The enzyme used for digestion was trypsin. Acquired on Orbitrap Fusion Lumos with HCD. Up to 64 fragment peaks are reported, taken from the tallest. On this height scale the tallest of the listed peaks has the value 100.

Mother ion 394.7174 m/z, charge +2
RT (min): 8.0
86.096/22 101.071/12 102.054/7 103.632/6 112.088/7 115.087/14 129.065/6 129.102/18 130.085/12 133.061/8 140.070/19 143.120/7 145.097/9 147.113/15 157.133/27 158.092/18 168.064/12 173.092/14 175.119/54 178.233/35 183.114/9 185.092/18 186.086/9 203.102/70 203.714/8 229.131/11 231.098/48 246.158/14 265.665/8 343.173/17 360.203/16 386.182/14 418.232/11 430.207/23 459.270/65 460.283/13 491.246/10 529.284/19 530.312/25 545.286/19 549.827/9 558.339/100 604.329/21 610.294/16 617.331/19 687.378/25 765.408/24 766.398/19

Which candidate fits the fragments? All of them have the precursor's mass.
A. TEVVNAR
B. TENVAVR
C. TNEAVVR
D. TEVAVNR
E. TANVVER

A
Totals of matched b and y ions: 7 for A, 4 for B, 2 for C, 5 for D and 3 for E.

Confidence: 0.99
Peak identities: 175.119 is y1, 246.158 is y2, 360.203 is y3, 459.270 is y4, 558.339 is y5, 687.378 is y6, 231.098 is b2, 158.092 is y1-NH3, 229.131 is y2-NH3, 343.173 is y3-NH3, 203.102 is a2, 112.088 is Imm-R-NH3